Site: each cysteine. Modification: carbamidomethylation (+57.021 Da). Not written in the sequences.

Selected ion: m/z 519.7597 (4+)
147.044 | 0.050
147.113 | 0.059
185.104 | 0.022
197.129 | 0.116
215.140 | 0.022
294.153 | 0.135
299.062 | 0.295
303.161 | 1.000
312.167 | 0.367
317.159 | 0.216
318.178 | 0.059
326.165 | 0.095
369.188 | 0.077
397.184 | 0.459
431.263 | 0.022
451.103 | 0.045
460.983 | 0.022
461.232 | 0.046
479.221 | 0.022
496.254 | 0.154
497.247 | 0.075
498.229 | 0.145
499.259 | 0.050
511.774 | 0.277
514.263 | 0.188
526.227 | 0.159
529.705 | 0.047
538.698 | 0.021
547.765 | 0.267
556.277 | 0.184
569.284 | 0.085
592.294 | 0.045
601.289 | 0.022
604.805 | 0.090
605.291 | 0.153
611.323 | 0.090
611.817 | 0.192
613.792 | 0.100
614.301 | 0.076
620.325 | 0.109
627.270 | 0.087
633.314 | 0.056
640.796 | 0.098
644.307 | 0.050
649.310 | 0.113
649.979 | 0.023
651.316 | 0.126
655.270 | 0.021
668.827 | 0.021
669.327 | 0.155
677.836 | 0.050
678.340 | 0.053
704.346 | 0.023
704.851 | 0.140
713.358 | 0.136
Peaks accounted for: {"147.113": "y1", "318.178": "y3", "431.263": "y4", "677.836": "y12^2", "713.358": "y13^2", "514.263": "b4", "651.316": "b5", "326.165": "b5^2", "669.327": "y12-NH3^2", "704.851": "y13-NH3^2", "496.254": "b4-H2O", "633.314": "b5-H2O", "317.159": "b5-H2O^2", "704.346": "b6-H2O", "529.705": "b9-H2O^2", "215.140": "a2", "678.340": "y12^2 13C"}
Call: ELRDHADSNIVIMLIGNK with a calcium ion in place of two protons (+37.947 Da) (unlocalised)
Confidence: 40%
Also possible: anything else 60%

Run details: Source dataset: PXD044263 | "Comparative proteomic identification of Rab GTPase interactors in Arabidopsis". The sample originates from Arabidopsis thaliana. Sample conditions: strain: Col-0; material: roots; treatment: naphthyl acetic acid; dose: 5 µM; time: 3 days after treatment (17 days growth); medium: 0.3x Murashige and Skoog, 1% sucrose, liquid; extract: anti-GFP co-immunoprecipitation of crosslinked microsomes. Digestion: trypsin. The measurements were made on Q Exactive.